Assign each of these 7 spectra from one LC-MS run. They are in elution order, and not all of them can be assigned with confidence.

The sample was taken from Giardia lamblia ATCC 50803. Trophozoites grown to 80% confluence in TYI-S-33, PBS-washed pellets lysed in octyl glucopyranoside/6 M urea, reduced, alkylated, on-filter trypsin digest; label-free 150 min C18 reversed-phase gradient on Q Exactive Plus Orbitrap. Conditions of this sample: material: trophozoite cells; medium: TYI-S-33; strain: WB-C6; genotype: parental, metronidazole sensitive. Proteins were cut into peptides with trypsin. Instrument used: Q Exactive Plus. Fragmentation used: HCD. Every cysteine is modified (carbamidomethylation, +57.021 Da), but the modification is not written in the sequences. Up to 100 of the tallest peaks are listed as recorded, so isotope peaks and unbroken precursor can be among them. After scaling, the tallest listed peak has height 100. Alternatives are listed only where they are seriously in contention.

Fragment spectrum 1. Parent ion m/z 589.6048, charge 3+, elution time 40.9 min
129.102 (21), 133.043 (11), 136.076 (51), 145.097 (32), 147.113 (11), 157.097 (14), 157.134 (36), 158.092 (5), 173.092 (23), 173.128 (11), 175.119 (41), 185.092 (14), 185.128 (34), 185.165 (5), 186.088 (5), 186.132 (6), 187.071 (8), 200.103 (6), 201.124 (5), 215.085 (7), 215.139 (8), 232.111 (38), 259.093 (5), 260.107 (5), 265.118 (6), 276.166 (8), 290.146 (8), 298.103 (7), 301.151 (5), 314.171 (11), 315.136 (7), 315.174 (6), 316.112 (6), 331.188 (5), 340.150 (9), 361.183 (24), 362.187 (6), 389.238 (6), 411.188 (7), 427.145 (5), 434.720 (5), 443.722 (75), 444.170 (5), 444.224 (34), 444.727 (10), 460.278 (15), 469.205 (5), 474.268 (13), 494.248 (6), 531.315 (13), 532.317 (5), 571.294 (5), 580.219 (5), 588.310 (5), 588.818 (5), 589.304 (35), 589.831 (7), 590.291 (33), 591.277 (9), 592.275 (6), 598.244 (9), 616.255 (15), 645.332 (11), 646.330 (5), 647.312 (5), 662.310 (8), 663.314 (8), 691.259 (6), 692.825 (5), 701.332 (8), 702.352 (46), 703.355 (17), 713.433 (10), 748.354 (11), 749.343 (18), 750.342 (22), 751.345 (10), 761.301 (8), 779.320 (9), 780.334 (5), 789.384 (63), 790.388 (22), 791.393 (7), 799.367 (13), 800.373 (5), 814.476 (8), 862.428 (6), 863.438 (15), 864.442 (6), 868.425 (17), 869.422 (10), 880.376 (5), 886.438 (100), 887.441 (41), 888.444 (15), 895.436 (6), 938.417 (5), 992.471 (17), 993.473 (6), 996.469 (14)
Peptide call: TAQGEEYTPSGGNIADR picked at isotope +1
Confidence in the match: 99%
Theoretical neutral mass: 1764.7915 Da; Protein's organism: Giardia intestinalis
Peak identities: 175.119 [y1 +R] | 290.146 [y2 +D] | 361.183 [y3 +A] | 474.268 [y4 +I] | 645.332 [y6 +GN] | 702.352 [y7 +G] | 789.384 [y8 +S] | 886.438 [y9 +P] | 443.722 [y9^2+] | 494.248 [y10^2+ +T] | 173.092 [b2 +TA] | 301.151 [b3 +Q] | 616.255 [b6 +GEE] | 779.320 [b7 +Y] | 880.376 [b8 +T] | 158.092 [y1-17] | 868.425 [y9-18] | 434.720 [y9-18^2+] | 469.205 [b5-18] | 598.244 [b6-18] | 145.097 [a2] | 157.097 [internal-PS-28] | 157.134 [internal-IA-28] | 185.092 [internal-PS] | 185.128 [internal-IA] | 186.088 [internal-QG] | 187.071 [internal-GE] | 200.103 [internal-AQ] | 259.093 [internal-EE] | 265.118 [internal-YT] | 298.103 [internal-GEE-18] | 316.112 [internal-GEE] | 444.170 [internal-QGEE] | 136.076 [Imm-Y] | 186.132 [internal-IA M+1] | 362.187 [y3 M+1] | 444.224 [y9^2+ M+1] | 444.727 [y9^2+ M+2] | 646.330 [y6 M+1] | 703.355 [y7 M+1] | 790.388 [y8 M+1] | 791.393 [y8 M+2] | 869.422 [y9-18 M+1] | 887.441 [y9 M+1] | 888.444 [y9 M+2]

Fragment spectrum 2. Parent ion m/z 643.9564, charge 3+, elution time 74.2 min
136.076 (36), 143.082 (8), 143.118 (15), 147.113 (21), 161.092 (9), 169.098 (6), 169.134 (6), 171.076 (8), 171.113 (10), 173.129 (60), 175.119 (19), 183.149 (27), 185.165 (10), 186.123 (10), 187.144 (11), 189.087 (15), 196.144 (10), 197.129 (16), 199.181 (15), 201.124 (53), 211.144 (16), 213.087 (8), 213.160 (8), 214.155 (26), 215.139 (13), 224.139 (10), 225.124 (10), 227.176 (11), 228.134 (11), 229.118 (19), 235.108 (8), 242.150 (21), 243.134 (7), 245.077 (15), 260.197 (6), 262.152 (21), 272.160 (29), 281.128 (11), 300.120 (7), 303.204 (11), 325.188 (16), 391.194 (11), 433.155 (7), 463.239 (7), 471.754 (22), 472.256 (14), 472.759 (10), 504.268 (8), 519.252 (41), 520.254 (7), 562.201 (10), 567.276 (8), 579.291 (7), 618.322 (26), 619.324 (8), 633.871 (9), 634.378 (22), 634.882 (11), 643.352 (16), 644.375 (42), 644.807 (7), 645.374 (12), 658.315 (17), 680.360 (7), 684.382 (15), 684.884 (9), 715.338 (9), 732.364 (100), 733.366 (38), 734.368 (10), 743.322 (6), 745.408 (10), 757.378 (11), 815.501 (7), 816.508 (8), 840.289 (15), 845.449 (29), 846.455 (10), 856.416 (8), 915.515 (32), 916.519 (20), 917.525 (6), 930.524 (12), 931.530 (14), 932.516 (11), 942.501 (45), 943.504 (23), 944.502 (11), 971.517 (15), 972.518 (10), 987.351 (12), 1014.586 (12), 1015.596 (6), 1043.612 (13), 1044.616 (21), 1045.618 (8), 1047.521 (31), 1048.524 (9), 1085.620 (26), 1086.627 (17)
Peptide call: STEDEYDFPINVQESR picked at isotope +1
Confidence in the match: 99%
Theoretical neutral mass: 1927.8436 Da; Protein's organism: Giardia intestinalis
Peak identities: 175.119 [y1 +R] | 262.152 [y2 +S] | 391.194 [y3 +E] | 519.252 [y4 +Q] | 618.322 [y5 +V] | 732.364 [y6 +N] | 845.449 [y7 +I] | 942.501 [y8 +P] | 471.754 [y8^2+] | 189.087 [b2 +ST] | 433.155 [b4 +ED] | 562.201 [b5 +E] | 840.289 [b7 +YD] | 987.351 [b8 +F] | 715.338 [y6-17] | 463.239 [y8-17^2+] | 171.076 [b2-18] | 300.120 [b3-18] | 161.092 [a2] | 325.188 [internal-PIN] | 472.256 [internal-FPIN] | 136.076 [Imm-Y] | 520.254 [y4 M+1] | 619.324 [y5 M+1] | 733.366 [y6 M+1] | 734.368 [y6 M+2] | 846.455 [y7 M+1] | 943.504 [y8 M+1] | 944.502 [y8 M+2]

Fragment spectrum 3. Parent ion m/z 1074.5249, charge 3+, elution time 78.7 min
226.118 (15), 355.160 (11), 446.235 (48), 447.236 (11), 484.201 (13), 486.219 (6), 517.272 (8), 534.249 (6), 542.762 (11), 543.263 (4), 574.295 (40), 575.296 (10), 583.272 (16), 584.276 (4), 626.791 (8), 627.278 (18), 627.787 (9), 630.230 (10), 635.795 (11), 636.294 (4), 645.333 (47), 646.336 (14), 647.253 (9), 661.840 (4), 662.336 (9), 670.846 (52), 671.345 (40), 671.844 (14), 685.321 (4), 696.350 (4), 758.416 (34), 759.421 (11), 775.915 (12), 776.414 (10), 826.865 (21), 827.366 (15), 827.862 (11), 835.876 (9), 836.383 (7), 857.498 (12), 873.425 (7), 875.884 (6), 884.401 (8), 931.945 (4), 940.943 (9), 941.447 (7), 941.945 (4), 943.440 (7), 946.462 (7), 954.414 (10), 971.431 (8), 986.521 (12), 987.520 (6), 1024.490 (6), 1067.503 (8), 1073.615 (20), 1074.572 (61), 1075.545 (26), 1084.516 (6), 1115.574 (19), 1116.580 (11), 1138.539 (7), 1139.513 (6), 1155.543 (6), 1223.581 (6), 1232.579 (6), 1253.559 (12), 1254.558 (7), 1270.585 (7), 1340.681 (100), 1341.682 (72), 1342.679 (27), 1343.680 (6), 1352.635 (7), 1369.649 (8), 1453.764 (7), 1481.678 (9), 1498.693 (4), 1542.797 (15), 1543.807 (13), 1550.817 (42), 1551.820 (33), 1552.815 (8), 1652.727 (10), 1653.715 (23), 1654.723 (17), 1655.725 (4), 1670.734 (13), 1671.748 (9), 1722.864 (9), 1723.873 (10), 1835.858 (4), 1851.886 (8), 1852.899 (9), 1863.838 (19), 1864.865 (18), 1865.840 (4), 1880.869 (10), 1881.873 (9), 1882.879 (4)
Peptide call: QHHDEPLNLADVEGDPLPQEEVIAGAPSSR picked at isotope +1
Confidence in the match: 99%
Theoretical neutral mass: 3219.5432 Da; Protein's organism: Giardia intestinalis
Peak identities: 446.235 [y4] | 517.272 [y5 +A] | 574.295 [y6 +G] | 645.333 [y7 +A] | 758.416 [y8 +I] | 986.521 [y10 +EV] | 1115.574 [y11 +E] | 1340.681 [y13 +PQ] | 670.846 [y13^2+] | 1453.764 [y14 +L] | 1550.817 [y15 +P] | 775.915 [y15^2+] | 1722.864 [y17 +GD] | 647.253 [b5] | 971.431 [b8 +PLN] | 486.219 [b8^2+] | 1084.516 [b9 +L] | 542.762 [b9^2+] | 1155.543 [b10 +A] | 1270.585 [b11 +D] | 635.795 [b11^2+] | 1369.649 [b12 +V] | 685.321 [b12^2+] | 1498.693 [b13 +E] | 1670.734 [b15 +GD] | 835.876 [b15^2+] | 884.401 [b16^2+ +P] | 1880.869 [b17 +L] | 940.943 [b17^2+] | 1352.635 [b25^2+] | 661.840 [y13-18^2+] | 662.336 [y13-17^2+] | 1024.490 [y20-18^2+] | 630.230 [b5-17] | 954.414 [b8-17] | 534.249 [b9-17^2+] | 1138.539 [b10-17] | 1253.559 [b11-17] | 626.791 [b11-18^2+] | 627.278 [b11-17^2+] | 1481.678 [b13-17] | 1652.727 [b15-18] | 1653.715 [b15-17] | 826.865 [b15-18^2+] | 875.884 [b16-17^2+] | 1863.838 [b17-17] | 931.945 [b17-18^2+] | 943.440 [a8] | 226.118 [internal-PQ] | 355.160 [internal-PQE] | 484.201 [internal-PQEE] | 583.272 [internal-PQEEV] | 447.236 [y4 M+1] | 543.263 [b9^2+ M+1] | 575.296 [y6 M+1] | 584.276 [internal-PQEEV M+1] | 636.294 [b11^2+ M+1] | 646.336 [y7 M+1] | 671.345 [y13^2+ M+1] | 671.844 [y13^2+ M+2] | 759.421 [y8 M+1] | 776.414 [y15^2+ M+1] | 827.366 [b15-18^2+ M+1] | 827.862 [b15-18^2+ M+2] | 836.383 [b15^2+ M+1] | 941.447 [b17^2+ M+1] | 941.945 [b17^2+ M+2] | 987.520 [y10 M+1] | 1116.580 [y11 M+1] | 1254.558 [b11-17 M+1] | 1341.682 [y13 M+1] | 1342.679 [y13 M+2] | 1343.680 [y13 M+3] | 1551.820 [y15 M+1] | 1552.815 [y15 M+2] | 1654.723 [b15-17 M+1] | 1655.725 [b15-17 M+2] | 1671.748 [b15 M+1] | 1723.873 [y17 M+1] | 1881.873 [b17 M+1] | 1882.879 [b17 M+2]

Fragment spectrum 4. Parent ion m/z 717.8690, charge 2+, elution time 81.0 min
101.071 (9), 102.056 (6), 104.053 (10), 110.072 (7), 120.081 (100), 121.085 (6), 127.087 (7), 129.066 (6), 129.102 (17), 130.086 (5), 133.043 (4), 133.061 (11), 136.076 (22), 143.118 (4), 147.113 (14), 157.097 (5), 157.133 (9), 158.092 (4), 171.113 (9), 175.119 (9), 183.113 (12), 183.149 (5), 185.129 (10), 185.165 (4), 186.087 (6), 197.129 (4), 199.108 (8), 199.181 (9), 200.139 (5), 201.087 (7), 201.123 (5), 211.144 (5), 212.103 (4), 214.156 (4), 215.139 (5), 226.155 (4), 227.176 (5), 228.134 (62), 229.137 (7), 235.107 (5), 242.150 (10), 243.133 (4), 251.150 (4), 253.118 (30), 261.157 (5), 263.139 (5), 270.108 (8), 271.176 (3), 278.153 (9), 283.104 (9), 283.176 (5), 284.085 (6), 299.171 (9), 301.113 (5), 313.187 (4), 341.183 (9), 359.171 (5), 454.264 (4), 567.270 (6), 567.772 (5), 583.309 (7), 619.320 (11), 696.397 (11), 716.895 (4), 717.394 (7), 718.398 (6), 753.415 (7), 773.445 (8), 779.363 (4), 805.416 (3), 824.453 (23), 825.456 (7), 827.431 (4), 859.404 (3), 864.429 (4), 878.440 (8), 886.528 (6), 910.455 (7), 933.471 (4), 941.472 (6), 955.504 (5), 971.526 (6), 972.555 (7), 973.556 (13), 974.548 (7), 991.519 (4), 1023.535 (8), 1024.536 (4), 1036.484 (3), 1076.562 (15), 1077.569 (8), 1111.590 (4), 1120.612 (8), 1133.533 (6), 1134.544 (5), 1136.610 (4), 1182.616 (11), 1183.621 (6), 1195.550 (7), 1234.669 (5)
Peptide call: GAVMPDKIEIGAFS
Confidence in the match: 40%
Peak identities: 253.118 [y2 +FS] | 1076.562 [y10] | 129.066 [b2 +GA] | 228.134 [b3 +V] | 359.171 [b4 +M] | 941.472 [b9] | 1111.590 [b11 +IG] | 1182.616 [b12 +A] | 235.107 [y2-18] | 101.071 [a2] | 200.139 [a3] | 242.150 [internal-IGA] | 341.183 [internal-PDK] | 454.264 [internal-PDKI] | 583.309 [internal-PDKIE] | 696.397 [internal-PDKIEI] | 102.056 [Imm-E] | 104.053 [Imm-M] | 120.081 [Imm-F] | 121.085 [Imm-F M+1] | 229.137 [b3 M+1] | 1077.569 [y10 M+1] | 1183.621 [b12 M+1]

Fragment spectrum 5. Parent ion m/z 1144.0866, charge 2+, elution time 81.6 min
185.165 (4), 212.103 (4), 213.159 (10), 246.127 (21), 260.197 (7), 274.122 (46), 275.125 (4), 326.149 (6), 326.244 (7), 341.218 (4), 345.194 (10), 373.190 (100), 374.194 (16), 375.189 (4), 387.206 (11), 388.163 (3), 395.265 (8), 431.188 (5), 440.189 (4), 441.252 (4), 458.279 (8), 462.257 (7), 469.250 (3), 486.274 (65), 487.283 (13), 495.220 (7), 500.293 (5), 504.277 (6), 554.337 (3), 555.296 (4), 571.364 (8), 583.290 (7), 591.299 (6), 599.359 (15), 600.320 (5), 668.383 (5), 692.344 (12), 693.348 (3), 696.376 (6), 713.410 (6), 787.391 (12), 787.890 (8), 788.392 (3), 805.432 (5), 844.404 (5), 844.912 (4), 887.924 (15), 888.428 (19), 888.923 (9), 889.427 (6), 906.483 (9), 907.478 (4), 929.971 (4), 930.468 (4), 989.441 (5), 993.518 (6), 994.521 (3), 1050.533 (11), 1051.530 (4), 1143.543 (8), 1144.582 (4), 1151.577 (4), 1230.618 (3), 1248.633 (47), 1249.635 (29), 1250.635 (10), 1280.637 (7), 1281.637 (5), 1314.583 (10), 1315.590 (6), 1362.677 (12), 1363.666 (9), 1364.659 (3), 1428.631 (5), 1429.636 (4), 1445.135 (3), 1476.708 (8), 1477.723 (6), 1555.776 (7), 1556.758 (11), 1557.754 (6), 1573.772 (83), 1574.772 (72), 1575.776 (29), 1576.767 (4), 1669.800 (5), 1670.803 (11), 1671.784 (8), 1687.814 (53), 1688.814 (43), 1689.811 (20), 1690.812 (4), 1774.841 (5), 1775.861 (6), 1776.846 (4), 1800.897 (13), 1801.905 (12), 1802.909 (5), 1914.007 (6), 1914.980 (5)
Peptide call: CLVLINPNNPTGSTLTESDIK picked at isotope +1
Confidence in the match: 99%
Theoretical neutral mass: 2285.1573 Da; Protein's organism: Giardia intestinalis
Peak identities: 260.197 [y2 +IK] | 462.257 [y4 +SD] | 591.299 [y5 +E] | 692.344 [y6 +T] | 805.432 [y7 +L] | 906.483 [y8 +T] | 993.518 [y9 +S] | 1050.533 [y10 +G] | 1151.577 [y11 +T] | 1248.633 [y12 +P] | 1362.677 [y13 +N] | 1476.708 [y14 +N] | 1573.772 [y15 +P] | 787.391 [y15^2+] | 1687.814 [y16 +N] | 844.404 [y16^2+] | 1800.897 [y17 +I] | 274.122 [b2 +CL] | 373.190 [b3 +V] | 486.274 [b4 +L] | 599.359 [b5 +I] | 713.410 [b6 +N] | 1230.618 [y12-18] | 1555.776 [y15-18] | 1556.758 [y15-17] | 1669.800 [y16-18] | 1670.803 [y16-17] | 696.376 [b6-17] | 246.127 [a2] | 345.194 [a3] | 458.279 [a4] | 571.364 [a5] | 185.165 [internal-LV-28] | 212.103 [internal-NP] | 213.159 [internal-LV] | 326.149 [internal-NPN] | 326.244 [internal-LVL] | 341.218 [internal-LIN] | 440.189 [internal-NPNN] | 275.125 [b2 M+1] | 374.194 [b3 M+1] | 693.348 [y6 M+1] | 787.890 [y15^2+ M+1] | 788.392 [y15^2+ M+2] | 844.912 [y16^2+ M+1] | 907.478 [y8 M+1] | 994.521 [y9 M+1] | 1051.530 [y10 M+1] | 1249.635 [y12 M+1] | 1250.635 [y12 M+2] | 1477.723 [y14 M+1] | 1557.754 [y15-17 M+1] | 1574.772 [y15 M+1] | 1575.776 [y15 M+2] | 1576.767 [y15 M+3] | 1688.814 [y16 M+1] | 1689.811 [y16 M+2] | 1690.812 [y16 M+3] | 1801.905 [y17 M+1] | 1802.909 [y17 M+2]

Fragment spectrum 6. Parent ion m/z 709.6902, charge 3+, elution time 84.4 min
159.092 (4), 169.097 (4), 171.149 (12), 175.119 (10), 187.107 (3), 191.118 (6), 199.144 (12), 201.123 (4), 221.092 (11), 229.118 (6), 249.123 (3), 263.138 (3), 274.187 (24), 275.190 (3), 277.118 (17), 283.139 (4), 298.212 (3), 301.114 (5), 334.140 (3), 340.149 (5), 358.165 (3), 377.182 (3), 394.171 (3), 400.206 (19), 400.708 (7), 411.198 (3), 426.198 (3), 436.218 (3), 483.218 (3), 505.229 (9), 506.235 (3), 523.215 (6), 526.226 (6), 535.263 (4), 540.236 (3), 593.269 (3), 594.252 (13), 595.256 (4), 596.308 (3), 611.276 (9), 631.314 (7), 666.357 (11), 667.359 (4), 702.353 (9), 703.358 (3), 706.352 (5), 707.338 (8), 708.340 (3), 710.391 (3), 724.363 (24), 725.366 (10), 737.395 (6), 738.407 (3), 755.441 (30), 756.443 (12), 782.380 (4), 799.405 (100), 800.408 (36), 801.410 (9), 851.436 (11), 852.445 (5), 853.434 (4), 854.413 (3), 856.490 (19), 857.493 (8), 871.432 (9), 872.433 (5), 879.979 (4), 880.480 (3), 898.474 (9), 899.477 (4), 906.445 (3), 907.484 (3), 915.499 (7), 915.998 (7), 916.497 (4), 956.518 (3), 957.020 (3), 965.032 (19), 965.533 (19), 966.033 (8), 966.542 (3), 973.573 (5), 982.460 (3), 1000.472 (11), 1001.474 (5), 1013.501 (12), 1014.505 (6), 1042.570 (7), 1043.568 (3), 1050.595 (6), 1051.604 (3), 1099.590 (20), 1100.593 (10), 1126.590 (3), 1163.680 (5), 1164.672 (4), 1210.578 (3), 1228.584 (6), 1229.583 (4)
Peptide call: QGPQEAIFELDVPANQDVR picked at isotope +1
Confidence in the match: 99%
Theoretical neutral mass: 2125.0440 Da; Protein's organism: Giardia intestinalis
Peak identities: 175.119 [y1 +R] | 274.187 [y2 +V] | 631.314 [y5 +NQD] | 702.353 [y6 +A] | 799.405 [y7 +P] | 400.206 [y7^2+] | 898.474 [y8 +V] | 1013.501 [y9 +D] | 1126.590 [y10 +L] | 283.139 [b3 +QGP] | 411.198 [b4 +Q] | 540.236 [b5 +E] | 611.276 [b6 +A] | 724.363 [b7 +I] | 871.432 [b8 +F] | 1000.472 [b9 +E] | 1228.584 [b11 +LD] | 782.380 [y7-17] | 394.171 [b4-17] | 523.215 [b5-17] | 593.269 [b6-18] | 594.252 [b6-17] | 706.352 [b7-18] | 707.338 [b7-17] | 982.460 [b9-18] | 1210.578 [b11-18] | 169.097 [internal-PA] | 201.123 [internal-LD-28] | 229.118 [internal-LD] | 249.123 [internal-FE-28] | 277.118 [internal-FE] | 426.198 [internal-PQEA] | 505.229 [internal-FELD] | 526.226 [internal-PANQD] | 275.190 [y2 M+1] | 400.708 [y7^2+ M+1] | 506.235 [internal-FELD M+1] | 595.256 [b6-17 M+1] | 703.358 [y6 M+1] | 708.340 [b7-17 M+1] | 725.366 [b7 M+1] | 800.408 [y7 M+1] | 801.410 [y7 M+2] | 872.433 [b8 M+1] | 899.477 [y8 M+1] | 1001.474 [b9 M+1] | 1014.505 [y9 M+1] | 1229.583 [b11 M+1]

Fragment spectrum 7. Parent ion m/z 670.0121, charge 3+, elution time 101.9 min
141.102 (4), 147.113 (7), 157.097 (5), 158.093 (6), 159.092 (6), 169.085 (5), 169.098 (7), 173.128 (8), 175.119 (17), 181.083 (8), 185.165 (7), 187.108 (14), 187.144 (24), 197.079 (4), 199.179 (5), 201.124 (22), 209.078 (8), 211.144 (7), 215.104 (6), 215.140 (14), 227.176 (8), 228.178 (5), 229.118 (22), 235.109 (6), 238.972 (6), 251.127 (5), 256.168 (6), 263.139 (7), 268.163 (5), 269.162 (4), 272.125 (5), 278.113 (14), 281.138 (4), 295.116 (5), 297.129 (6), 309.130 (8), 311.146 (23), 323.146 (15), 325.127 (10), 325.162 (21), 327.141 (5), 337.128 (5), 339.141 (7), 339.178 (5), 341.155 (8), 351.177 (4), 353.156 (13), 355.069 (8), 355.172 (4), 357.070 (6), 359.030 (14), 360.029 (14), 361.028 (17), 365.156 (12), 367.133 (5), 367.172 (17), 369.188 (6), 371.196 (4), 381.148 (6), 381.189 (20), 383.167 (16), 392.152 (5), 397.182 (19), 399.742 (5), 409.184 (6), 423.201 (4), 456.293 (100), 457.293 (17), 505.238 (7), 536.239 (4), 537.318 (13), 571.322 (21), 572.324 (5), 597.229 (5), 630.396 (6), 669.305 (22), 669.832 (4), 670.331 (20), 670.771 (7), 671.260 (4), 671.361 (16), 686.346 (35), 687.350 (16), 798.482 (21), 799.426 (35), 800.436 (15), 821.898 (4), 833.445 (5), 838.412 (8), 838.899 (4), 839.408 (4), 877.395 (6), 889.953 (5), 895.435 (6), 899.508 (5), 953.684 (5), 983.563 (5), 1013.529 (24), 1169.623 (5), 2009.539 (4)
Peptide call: YNNISFVGVDVLDDPALR picked at isotope +1
Confidence in the match: 99%
Theoretical neutral mass: 2006.0109 Da; Protein's organism: Giardia intestinalis
Peak identities: 175.119 [y1 +R] | 456.293 [y4 +PAL] | 571.322 [y5 +D] | 686.346 [y6 +D] | 799.426 [y7 +L] | 1013.529 [y9 +DV] | 1169.623 [y11 +GV] | 278.113 [b2 +YN] | 392.152 [b3 +N] | 505.238 [b4 +I] | 838.412 [b7 +SFV] | 895.435 [b8 +G] | 158.093 [y1-17] | 256.168 [internal-VGV] | 272.125 [internal-GVD] | 457.293 [y4 M+1] | 572.324 [y5 M+1] | 687.350 [y6 M+1] | 800.436 [y7 M+1] | 839.408 [b7 M+1]